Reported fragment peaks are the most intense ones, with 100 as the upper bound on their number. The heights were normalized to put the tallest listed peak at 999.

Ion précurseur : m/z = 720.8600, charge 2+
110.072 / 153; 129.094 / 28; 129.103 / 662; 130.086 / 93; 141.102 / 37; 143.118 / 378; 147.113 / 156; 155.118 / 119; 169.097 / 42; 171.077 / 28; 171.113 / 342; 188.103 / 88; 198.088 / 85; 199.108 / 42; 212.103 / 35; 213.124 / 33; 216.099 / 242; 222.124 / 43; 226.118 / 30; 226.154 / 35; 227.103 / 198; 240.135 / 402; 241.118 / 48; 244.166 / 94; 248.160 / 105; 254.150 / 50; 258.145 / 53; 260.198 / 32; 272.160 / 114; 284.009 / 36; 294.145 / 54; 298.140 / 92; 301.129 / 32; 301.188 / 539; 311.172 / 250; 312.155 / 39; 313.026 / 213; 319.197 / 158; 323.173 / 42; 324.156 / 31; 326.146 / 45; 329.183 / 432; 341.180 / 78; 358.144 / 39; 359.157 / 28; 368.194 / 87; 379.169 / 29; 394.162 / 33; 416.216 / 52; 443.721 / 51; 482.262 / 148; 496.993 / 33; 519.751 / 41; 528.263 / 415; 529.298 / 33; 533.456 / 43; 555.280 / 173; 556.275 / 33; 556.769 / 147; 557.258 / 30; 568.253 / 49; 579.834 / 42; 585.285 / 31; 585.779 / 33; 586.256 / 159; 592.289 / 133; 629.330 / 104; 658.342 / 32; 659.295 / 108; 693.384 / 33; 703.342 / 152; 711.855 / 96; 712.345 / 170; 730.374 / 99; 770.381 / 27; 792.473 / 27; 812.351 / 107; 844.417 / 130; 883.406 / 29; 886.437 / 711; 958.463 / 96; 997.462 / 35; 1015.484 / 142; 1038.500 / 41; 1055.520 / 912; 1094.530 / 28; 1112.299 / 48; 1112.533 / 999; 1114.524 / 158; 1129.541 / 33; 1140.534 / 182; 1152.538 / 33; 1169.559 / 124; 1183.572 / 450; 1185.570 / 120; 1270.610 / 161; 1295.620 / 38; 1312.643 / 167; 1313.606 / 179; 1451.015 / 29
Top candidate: KEAPEPMELDGPK
Reliability: 98%
Other possibilities: nothing close
From protein: Signal transducer and activator of transcription 1-alpha/beta (STAT1, P42224) | Position in protein: 685-697 | Organism: Homo sapiens | Precursor neutral mass: 1439.705 Da
Annotation:
y10	1112.533
y8	886.437
y1-H2O	129.103
y3	301.188
y11	1183.572
b3	329.183
b2-H2O	240.135
b3-H2O	311.172
internal PE	227.103
b10	1140.534
b5	555.280
parent-NH3++	712.345
internal PMELD	586.256
y1	147.113
y10++	556.769
y9	1015.484
y11++	592.289
parent-H2O++	711.855
y2	244.166
y1-NH3	130.086
internal EAP	298.140
b2	258.145
y4	416.216
y8++	443.721
b2-NH3	241.118
internal PE-CO	199.108
internal AP	169.097
internal EPM	358.144
b3-NH3	312.155
internal AP-CO	141.102
y9-H2O	997.462
y2-H2O	226.154
y5	529.298
y6	658.342
internal PEP	324.156
y10-H2O	1094.530

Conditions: The sample was prepared from Homo sapiens. How were the ions fragmented? By HCD.